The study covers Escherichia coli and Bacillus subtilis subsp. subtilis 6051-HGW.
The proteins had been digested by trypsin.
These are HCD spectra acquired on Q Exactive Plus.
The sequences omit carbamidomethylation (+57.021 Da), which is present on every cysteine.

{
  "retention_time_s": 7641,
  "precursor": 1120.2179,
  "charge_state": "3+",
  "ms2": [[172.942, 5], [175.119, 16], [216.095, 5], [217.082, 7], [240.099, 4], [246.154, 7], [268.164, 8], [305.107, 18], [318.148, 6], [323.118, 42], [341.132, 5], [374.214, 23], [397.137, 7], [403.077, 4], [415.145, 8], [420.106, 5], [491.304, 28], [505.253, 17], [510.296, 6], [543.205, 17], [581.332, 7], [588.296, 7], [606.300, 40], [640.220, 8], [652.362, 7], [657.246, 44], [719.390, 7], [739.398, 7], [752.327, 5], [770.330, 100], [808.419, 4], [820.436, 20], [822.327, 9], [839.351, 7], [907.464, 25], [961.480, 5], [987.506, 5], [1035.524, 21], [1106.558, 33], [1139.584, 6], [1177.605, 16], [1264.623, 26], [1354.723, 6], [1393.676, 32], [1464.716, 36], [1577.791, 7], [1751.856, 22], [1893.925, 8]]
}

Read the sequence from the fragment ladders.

Given a precursor m/z of 1120.2179 and a charge of 3+, the neutral mass equals 3357.632 Da.

y series, C-terminal residue first, counted from water plus a proton (19.018):
y1 175.119: +156.101 = R
y2 246.154: +71.035 = A
y3 374.214: +128.060 = Q
y4 505.253: +131.039 = M
y5 606.300: +101.047 = T
y6 719.390: +113.090 = L/I
y7 820.436: +101.046 = T
y8 907.464: +87.028 = S
y9 1035.524: +128.060 = Q
y10 1106.558: +71.034 = A
y11 1177.605: +71.047 = A
y12 1264.623: +87.018 = S
y13 1393.676: +129.053 = E
y14 1464.716: +71.040 = A
y15 1577.791: +113.075 = L/I
y17 1751.856: +174.065 = tentatively S + S
y19 1893.925: +142.069 = tentatively A + A
Remainder from the last y ion to MH+: 1464.71 = residues not identified by this step

Here is the b series, read from the N-terminus and starting from a proton (1.007):
b 415.145: +414.138 = residues not identified by this step
b 543.205: +128.060 = Q
b 657.246: +114.041 = N
b 770.330: +113.084 = L/I

From b 770.330, y 1893.925 and the neutral mass: 695.39 = residues not identified by this step

Partial sequence: [gap 414.138]QNL[gap 695.39][gap 142.069][gap 174.065]LAESAAQSTLTMQAR. Leu and Ile weigh the same, so both are written L.

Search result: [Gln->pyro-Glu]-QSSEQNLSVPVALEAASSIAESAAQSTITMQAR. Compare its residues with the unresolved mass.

414.138 Da is [Gln->pyro-Glu]-QSSE, whose residues add up to 414.139.
695.39 Da is SVPVALE, whose residues add up to 695.385.
142.069 Da is AA, whose residues add up to 142.074.
174.065 Da is SS, whose residues add up to 174.064.
Calculated mass 3357.636 Da; observed 3357.632 Da.

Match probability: 0.99
Labelled peaks: 175.119 is y1, 216.095 is int QS, 217.082 is int SE, 246.154 is y2, 268.164 is int PVA, 374.214 is y3, 397.137 is b4-H2O, 415.145 is b4, 505.253 is y4, 543.205 is b5, 581.332 is int PVALEA, 588.296 is y5-H2O, 606.300 is y5, 640.220 is b6-NH3, 657.246 is b6, 719.390 is y6, 770.330 is b7, 820.436 is y7, 839.351 is b8-H2O, 907.464 is y8, 1035.524 is y9, 1106.558 is y10, 1177.605 is y11, 1264.623 is y12, 1393.676 is y13, 1464.716 is y14, 1577.791 is y15, 1751.856 is y17, 1893.925 is y19